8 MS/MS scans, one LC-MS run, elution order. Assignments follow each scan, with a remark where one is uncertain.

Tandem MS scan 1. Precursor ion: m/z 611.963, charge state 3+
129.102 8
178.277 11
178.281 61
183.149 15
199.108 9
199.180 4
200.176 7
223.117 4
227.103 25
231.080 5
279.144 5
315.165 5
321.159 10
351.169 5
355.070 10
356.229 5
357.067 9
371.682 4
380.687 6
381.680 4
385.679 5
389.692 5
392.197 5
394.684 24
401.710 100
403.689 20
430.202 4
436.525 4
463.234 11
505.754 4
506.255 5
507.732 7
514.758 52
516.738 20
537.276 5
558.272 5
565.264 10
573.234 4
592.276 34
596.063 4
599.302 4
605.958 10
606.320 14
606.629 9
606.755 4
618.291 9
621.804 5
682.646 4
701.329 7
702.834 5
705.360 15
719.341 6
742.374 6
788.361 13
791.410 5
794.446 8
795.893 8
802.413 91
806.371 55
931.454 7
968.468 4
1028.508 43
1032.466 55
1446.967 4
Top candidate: KAGVDM[+15.9949]TSPEPIEAAC[+71.0371]K
Chance of being right: 90%
What each peak is:
129.102 8 y1-H2O
178.277 11 unassigned
178.281 61 unassigned
183.149 15 unassigned
199.108 9 int. PE-CO
199.180 4 unassigned
200.176 7 unassigned
223.117 4 unassigned
227.103 25 int. PE
231.080 5 unassigned
279.144 5 unassigned
315.165 5 unassigned
321.159 10 y2
351.169 5 b7-H2O^2+
355.070 10 unassigned
356.229 5 b4
357.067 9 unassigned
371.682 4 unassigned
380.687 6 unassigned
381.680 4 unassigned
385.679 5 unassigned
389.692 5 unassigned
392.197 5 y3
394.684 24 b8-H2O^2+
401.710 100 y7^2+
403.689 20 b8^2+
430.202 4 unassigned
436.525 4 unassigned
463.234 11 y4
505.754 4 y9-H2O^2+
506.255 5 y9-H2O^2+ iso1
507.732 7 b10-H2O^2+
514.758 52 y9^2+
516.738 20 b10^2+
537.276 5 unassigned
558.272 5 y10^2+
565.264 10 b11^2+
573.234 4 unassigned
592.276 34 y5
596.063 4 unassigned
599.302 4 unassigned
605.958 10 precursor-H2O^3+
606.320 14 unassigned
606.629 9 unassigned
606.755 4 unassigned
618.291 9 b6
621.804 5 b12^2+
682.646 4 unassigned
701.329 7 b7-H2O
702.834 5 unassigned
705.360 15 y6
719.341 6 b7
742.374 6 b8-CH4SO
788.361 13 b8-H2O
791.410 5 unassigned
794.446 8 unassigned
795.893 8 unassigned
802.413 91 y7
806.371 55 b8
931.454 7 y8
968.468 4 b10-CH4SO
1028.508 43 y9
1032.466 55 b10
1446.967 4 unassigned

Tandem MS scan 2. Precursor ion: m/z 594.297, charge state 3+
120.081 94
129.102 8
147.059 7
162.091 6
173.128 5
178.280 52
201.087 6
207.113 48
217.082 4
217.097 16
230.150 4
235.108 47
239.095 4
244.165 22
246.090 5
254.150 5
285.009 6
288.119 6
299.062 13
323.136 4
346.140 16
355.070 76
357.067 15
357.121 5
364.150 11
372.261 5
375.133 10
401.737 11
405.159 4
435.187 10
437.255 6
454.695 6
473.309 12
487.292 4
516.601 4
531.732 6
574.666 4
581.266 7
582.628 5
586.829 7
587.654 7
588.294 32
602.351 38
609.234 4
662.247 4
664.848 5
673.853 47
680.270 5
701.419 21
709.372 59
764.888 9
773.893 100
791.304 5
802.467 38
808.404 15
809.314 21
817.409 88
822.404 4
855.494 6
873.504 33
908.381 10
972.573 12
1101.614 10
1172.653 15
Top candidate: FSEAC[+71.0371]AEVATVETKPK
Chance of being right: 90%
What each peak is:
120.081 94 imm(F)
129.102 8 y1-H2O
147.059 7 unassigned
162.091 6 unassigned
173.128 5 unassigned
178.280 52 unassigned
201.087 6 int. EA
207.113 48 a2
217.082 4 int. SE
217.097 16 b2-H2O
230.150 4 int. TK
235.108 47 b2
239.095 4 unassigned
244.165 22 y2
246.090 5 int. AC[+71.0371]
254.150 5 unassigned
285.009 6 unassigned
288.119 6 int. SEA
299.062 13 unassigned
323.136 4 unassigned
346.140 16 b3-H2O
355.070 76 unassigned
357.067 15 unassigned
357.121 5 int. EAC[+71.0371]-H2O
364.150 11 b3
372.261 5 y3
375.133 10 int. EAC[+71.0371]
401.737 11 y7^2+
405.159 4 unassigned
435.187 10 b4
437.255 6 y8^2+
454.695 6 unassigned
473.309 12 y4
487.292 4 unassigned
516.601 4 unassigned
531.732 6 unassigned
574.666 4 unassigned
581.266 7 unassigned
582.628 5 unassigned
586.829 7 y11^2+
587.654 7 unassigned
588.294 32 precursor-H2O^3+
602.351 38 y5
609.234 4 b5
662.247 4 unassigned
664.848 5 y12-H2O^2+
673.853 47 y12^2+
680.270 5 b6
701.419 21 y6
709.372 59 y13^2+
764.888 9 y14-H2O^2+
773.893 100 y14^2+
791.304 5 b7-H2O
802.467 38 y7
808.404 15 y15-H2O^2+
809.314 21 b7
817.409 88 y15^2+
822.404 4 unassigned
855.494 6 y8-H2O
873.504 33 y8
908.381 10 b8
972.573 12 y9
1101.614 10 y10
1172.653 15 y11

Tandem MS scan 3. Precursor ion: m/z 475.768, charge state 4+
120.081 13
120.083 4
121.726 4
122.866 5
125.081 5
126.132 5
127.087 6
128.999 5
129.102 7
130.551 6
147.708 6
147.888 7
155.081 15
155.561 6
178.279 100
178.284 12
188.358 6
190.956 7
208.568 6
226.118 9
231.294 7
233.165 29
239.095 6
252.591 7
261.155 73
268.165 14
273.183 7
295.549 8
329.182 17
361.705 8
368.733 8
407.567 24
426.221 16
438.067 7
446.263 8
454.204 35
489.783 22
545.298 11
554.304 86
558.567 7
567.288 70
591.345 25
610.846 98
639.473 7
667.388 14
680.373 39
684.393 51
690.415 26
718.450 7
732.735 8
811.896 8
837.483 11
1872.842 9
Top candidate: (-17.03)-QRADLLIESRPVLHNR
Chance of being right: 90%
What each peak is:
120.081 13 unassigned
120.083 4 unassigned
121.726 4 unassigned
122.866 5 unassigned
125.081 5 unassigned
126.132 5 unassigned
127.087 6 unassigned
128.999 5 unassigned
129.102 7 unassigned
130.551 6 unassigned
147.708 6 unassigned
147.888 7 unassigned
155.081 15 unassigned
155.561 6 unassigned
178.279 100 unassigned
178.284 12 unassigned
188.358 6 unassigned
190.956 7 unassigned
208.568 6 unassigned
226.118 9 unassigned
231.294 7 unassigned
233.165 29 unassigned
239.095 6 unassigned
252.591 7 unassigned
261.155 73 unassigned
268.165 14 unassigned
273.183 7 unassigned
295.549 8 unassigned
329.182 17 unassigned
361.705 8 unassigned
368.733 8 unassigned
407.567 24 y10^3+
426.221 16 y3
438.067 7 unassigned
446.263 8 y7^2+
454.204 35 b4
489.783 22 y8^2+
545.298 11 y9-H2O^2+
554.304 86 y9^2+
558.567 7 unassigned
567.288 70 b5
591.345 25 unassigned
610.846 98 y10^2+
639.473 7 unassigned
667.388 14 y11^2+
680.373 39 b6
684.393 51 unassigned
690.415 26 unassigned
718.450 7 unassigned
732.735 8 unassigned
811.896 8 unassigned
837.483 11 unassigned
1872.842 9 unassigned

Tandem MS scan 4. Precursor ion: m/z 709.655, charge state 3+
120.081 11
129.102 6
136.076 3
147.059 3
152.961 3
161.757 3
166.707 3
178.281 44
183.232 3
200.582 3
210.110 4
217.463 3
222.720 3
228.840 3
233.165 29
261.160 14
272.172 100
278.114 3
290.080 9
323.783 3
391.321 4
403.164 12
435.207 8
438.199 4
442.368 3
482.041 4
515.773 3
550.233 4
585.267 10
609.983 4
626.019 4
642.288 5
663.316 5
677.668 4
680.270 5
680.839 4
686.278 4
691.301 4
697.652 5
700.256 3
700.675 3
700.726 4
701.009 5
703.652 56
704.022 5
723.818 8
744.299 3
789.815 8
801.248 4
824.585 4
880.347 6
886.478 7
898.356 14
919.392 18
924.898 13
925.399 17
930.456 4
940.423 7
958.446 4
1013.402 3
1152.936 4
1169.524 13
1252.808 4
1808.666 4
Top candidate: FIC[+71.0371]DIYNPDGTPFEGDPR
Chance of being right: 90%
What each peak is:
120.081 11 imm(F)
129.102 6 unassigned
136.076 3 imm(Y)
147.059 3 unassigned
152.961 3 unassigned
161.757 3 unassigned
166.707 3 unassigned
178.281 44 unassigned
183.232 3 unassigned
200.582 3 unassigned
210.110 4 unassigned
217.463 3 unassigned
222.720 3 unassigned
228.840 3 unassigned
233.165 29 a2
261.160 14 b2
272.172 100 y2
278.114 3 int. YN
290.080 9 int. C[+71.0371]D
323.783 3 unassigned
391.321 4 unassigned
403.164 12 int. IC[+71.0371]D
435.207 8 b3
438.199 4 unassigned
442.368 3 unassigned
482.041 4 unassigned
515.773 3 unassigned
550.233 4 b4
585.267 10 y11-H2O^2+
609.983 4 unassigned
626.019 4 unassigned
642.288 5 y12-H2O^2+
663.316 5 b5
677.668 4 unassigned
680.270 5 unassigned
680.839 4 unassigned
686.278 4 unassigned
691.301 4 unassigned
697.652 5 unassigned
700.256 3 unassigned
700.675 3 unassigned
700.726 4 unassigned
701.009 5 unassigned
703.652 56 precursor-H2O^3+
704.022 5 unassigned
723.818 8 y13-H2O^2+
744.299 3 unassigned
789.815 8 unassigned
801.248 4 unassigned
824.585 4 unassigned
880.347 6 unassigned
886.478 7 unassigned
898.356 14 unassigned
919.392 18 unassigned
924.898 13 y16-H2O^2+
925.399 17 y16-H2O^2+ iso1
930.456 4 unassigned
940.423 7 b7
958.446 4 unassigned
1013.402 3 unassigned
1152.936 4 unassigned
1169.524 13 y11-H2O
1252.808 4 unassigned
1808.666 4 unassigned

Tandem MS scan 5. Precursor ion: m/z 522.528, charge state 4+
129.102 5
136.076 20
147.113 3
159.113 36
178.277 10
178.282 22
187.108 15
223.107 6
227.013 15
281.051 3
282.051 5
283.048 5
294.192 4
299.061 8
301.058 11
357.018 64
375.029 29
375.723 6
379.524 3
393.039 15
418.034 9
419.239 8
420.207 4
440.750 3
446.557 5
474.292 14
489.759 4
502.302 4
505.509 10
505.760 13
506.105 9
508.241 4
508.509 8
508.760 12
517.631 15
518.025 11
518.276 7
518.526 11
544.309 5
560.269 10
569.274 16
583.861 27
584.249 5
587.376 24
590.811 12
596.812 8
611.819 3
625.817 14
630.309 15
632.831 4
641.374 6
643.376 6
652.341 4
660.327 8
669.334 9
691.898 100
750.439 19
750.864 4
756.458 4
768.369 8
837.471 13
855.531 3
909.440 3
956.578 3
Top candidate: KDESAVKYESLSYLDVLK
Chance of being right: 90%
What each peak is:
129.102 5 y1-H2O
136.076 20 imm(Y)
147.113 3 y1
159.113 36 unassigned
178.277 10 unassigned
178.282 22 unassigned
187.108 15 unassigned
223.107 6 unassigned
227.013 15 unassigned
281.051 3 unassigned
282.051 5 unassigned
283.048 5 unassigned
294.192 4 y5^2+
299.061 8 unassigned
301.058 11 unassigned
357.018 64 unassigned
375.029 29 unassigned
375.723 6 y6^2+
379.524 3 unassigned
393.039 15 unassigned
418.034 9 unassigned
419.239 8 y7^2+
420.207 4 unassigned
440.750 3 unassigned
446.557 5 b12^3+
474.292 14 y4
489.759 4 unassigned
502.302 4 unassigned
505.509 10 unassigned
505.760 13 unassigned
506.105 9 unassigned
508.241 4 int. KYES
508.509 8 unassigned
508.760 12 unassigned
517.631 15 unassigned
518.025 11 precursor-H2O^4+
518.276 7 precursor-NH3^4+
518.526 11 precursor-NH3^4+ iso1
544.309 5 unassigned
560.269 10 b10-H2O^2+
569.274 16 b10^2+
583.861 27 unassigned
584.249 5 unassigned
587.376 24 y5
590.811 12 unassigned
596.812 8 unassigned
611.819 3 unassigned
625.817 14 b11^2+
630.309 15 b6
632.831 4 unassigned
641.374 6 unassigned
643.376 6 unassigned
652.341 4 unassigned
660.327 8 b12-H2O^2+
669.334 9 b12^2+
691.898 100 unassigned
750.439 19 y6
750.864 4 b13^2+
756.458 4 unassigned
768.369 8 unassigned
837.471 13 y7
855.531 3 unassigned
909.440 3 unassigned
956.578 3 unassigned

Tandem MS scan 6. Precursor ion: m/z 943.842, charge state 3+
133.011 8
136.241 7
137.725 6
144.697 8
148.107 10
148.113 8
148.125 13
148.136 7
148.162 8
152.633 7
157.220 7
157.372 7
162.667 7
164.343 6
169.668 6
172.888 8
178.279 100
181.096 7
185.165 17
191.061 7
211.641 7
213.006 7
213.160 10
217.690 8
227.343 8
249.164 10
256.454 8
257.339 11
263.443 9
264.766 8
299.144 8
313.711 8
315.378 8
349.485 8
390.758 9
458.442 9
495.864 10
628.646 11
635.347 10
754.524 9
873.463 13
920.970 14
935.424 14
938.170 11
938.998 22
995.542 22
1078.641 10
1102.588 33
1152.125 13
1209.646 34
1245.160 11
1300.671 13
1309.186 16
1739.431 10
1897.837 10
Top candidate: LVEANVDVIVIDTAHGHSQGVLNTVTK
Chance of being right: 60%
What each peak is:
133.011 8 unassigned
136.241 7 unassigned
137.725 6 unassigned
144.697 8 unassigned
148.107 10 unassigned
148.113 8 unassigned
148.125 13 unassigned
148.136 7 unassigned
148.162 8 unassigned
152.633 7 unassigned
157.220 7 unassigned
157.372 7 unassigned
162.667 7 unassigned
164.343 6 unassigned
169.668 6 unassigned
172.888 8 unassigned
178.279 100 unassigned
181.096 7 unassigned
185.165 17 a2
191.061 7 unassigned
211.641 7 unassigned
213.006 7 unassigned
213.160 10 b2
217.690 8 unassigned
227.343 8 unassigned
249.164 10 unassigned
256.454 8 unassigned
257.339 11 unassigned
263.443 9 unassigned
264.766 8 unassigned
299.144 8 unassigned
313.711 8 unassigned
315.378 8 unassigned
349.485 8 unassigned
390.758 9 unassigned
458.442 9 unassigned
495.864 10 unassigned
628.646 11 unassigned
635.347 10 unassigned
754.524 9 unassigned
873.463 13 unassigned
920.970 14 unassigned
935.424 14 unassigned
938.170 11 precursor-NH3^3+
938.998 22 y18^2+
995.542 22 y19^2+
1078.641 10 unassigned
1102.588 33 y21^2+
1152.125 13 y22^2+
1209.646 34 unassigned
1245.160 11 unassigned
1300.671 13 y25-NH3^2+
1309.186 16 y25^2+
1739.431 10 unassigned
1897.837 10 unassigned

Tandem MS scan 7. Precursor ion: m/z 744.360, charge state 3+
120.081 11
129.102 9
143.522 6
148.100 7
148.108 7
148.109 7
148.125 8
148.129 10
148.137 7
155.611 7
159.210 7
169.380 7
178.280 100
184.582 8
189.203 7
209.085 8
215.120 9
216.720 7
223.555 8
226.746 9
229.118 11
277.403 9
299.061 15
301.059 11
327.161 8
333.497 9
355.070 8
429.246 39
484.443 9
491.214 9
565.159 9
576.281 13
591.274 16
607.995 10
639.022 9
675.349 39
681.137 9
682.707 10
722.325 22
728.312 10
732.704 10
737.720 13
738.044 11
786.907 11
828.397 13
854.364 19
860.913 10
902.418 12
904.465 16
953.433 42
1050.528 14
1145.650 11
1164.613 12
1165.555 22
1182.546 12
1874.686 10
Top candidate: AGHITSDDGVLDFDIVM(+15.99)PNAK
Chance of being right: 90%
What each peak is:
120.081 11 imm(F)
129.102 9 y1-H2O
143.522 6 unassigned
148.100 7 unassigned
148.108 7 unassigned
148.109 7 unassigned
148.125 8 unassigned
148.129 10 unassigned
148.137 7 unassigned
155.611 7 unassigned
159.210 7 unassigned
169.380 7 unassigned
178.280 100 unassigned
184.582 8 unassigned
189.203 7 unassigned
209.085 8 unassigned
215.120 9 unassigned
216.720 7 unassigned
223.555 8 unassigned
226.746 9 unassigned
229.118 11 unassigned
277.403 9 unassigned
299.061 15 unassigned
301.059 11 unassigned
327.161 8 unassigned
333.497 9 unassigned
355.070 8 unassigned
429.246 39 y4
484.443 9 unassigned
491.214 9 int. LDFD
565.159 9 unassigned
576.281 13 y5
591.274 16 b12^2+
607.995 10 unassigned
639.022 9 unassigned
675.349 39 y6
681.137 9 unassigned
682.707 10 unassigned
722.325 22 b14^2+
728.312 10 unassigned
732.704 10 unassigned
737.720 13 unassigned
738.044 11 unassigned
786.907 11 unassigned
828.397 13 b16^2+
854.364 19 b9
860.913 10 unassigned
902.418 12 unassigned
904.465 16 unassigned
953.433 42 b10
1050.528 14 y9
1145.650 11 unassigned
1164.613 12 unassigned
1165.555 22 y10
1182.546 12 unassigned
1874.686 10 unassigned

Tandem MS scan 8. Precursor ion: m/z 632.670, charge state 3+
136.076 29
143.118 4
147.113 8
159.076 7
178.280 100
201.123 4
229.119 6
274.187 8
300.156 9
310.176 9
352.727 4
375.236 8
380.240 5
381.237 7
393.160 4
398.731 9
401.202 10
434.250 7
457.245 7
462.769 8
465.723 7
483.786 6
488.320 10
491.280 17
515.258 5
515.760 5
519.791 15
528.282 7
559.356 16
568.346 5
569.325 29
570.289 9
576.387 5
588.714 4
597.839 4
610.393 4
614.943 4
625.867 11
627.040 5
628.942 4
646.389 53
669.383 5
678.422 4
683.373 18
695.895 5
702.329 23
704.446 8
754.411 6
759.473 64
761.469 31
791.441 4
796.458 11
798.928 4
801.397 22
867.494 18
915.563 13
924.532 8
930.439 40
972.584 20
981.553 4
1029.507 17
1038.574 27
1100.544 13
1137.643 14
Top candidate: DAIQAALLAVEVC[+71.0371]AFYK
Chance of being right: 90%
What each peak is:
136.076 29 imm(Y)
143.118 4 unassigned
147.113 8 y1
159.076 7 a2
178.280 100 unassigned
201.123 4 unassigned
229.119 6 unassigned
274.187 8 unassigned
300.156 9 b3
310.176 9 y2
352.727 4 unassigned
375.236 8 unassigned
380.240 5 unassigned
381.237 7 unassigned
393.160 4 int. C[+71.0371]AF
398.731 9 unassigned
401.202 10 y6^2+
434.250 7 unassigned
457.245 7 y3
462.769 8 unassigned
465.723 7 y7^2+
483.786 6 unassigned
488.320 10 unassigned
491.280 17 unassigned
515.258 5 y8^2+
515.760 5 y8^2+ iso1
519.791 15 unassigned
528.282 7 y4
559.356 16 unassigned
568.346 5 unassigned
569.325 29 unassigned
570.289 9 b6
576.387 5 unassigned
588.714 4 unassigned
597.839 4 unassigned
610.393 4 unassigned
614.943 4 unassigned
625.867 11 unassigned
627.040 5 unassigned
628.942 4 unassigned
646.389 53 unassigned
669.383 5 unassigned
678.422 4 unassigned
683.373 18 b7
695.895 5 unassigned
702.329 23 y5
704.446 8 unassigned
754.411 6 unassigned
759.473 64 unassigned
761.469 31 unassigned
791.441 4 unassigned
796.458 11 b8
798.928 4 y14^2+
801.397 22 y6
867.494 18 b9
915.563 13 unassigned
924.532 8 unassigned
930.439 40 y7
972.584 20 unassigned
981.553 4 unassigned
1029.507 17 y8
1038.574 27 unassigned
1100.544 13 y9
1137.643 14 unassigned

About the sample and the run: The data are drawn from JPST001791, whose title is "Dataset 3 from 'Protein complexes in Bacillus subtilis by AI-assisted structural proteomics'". organism=Bacillus subtilis subsp. subtilis str. 168. Recorded for this sample: strain: 168; material: cells, soluble proteome; treatment: in-cell crosslinking with DSSO; extract: crosslinked peptides enriched by cation exchange and size exclusion chromatography. Protein digestion was performed with trypsin. Data acquired on Orbitrap Fusion Lumos.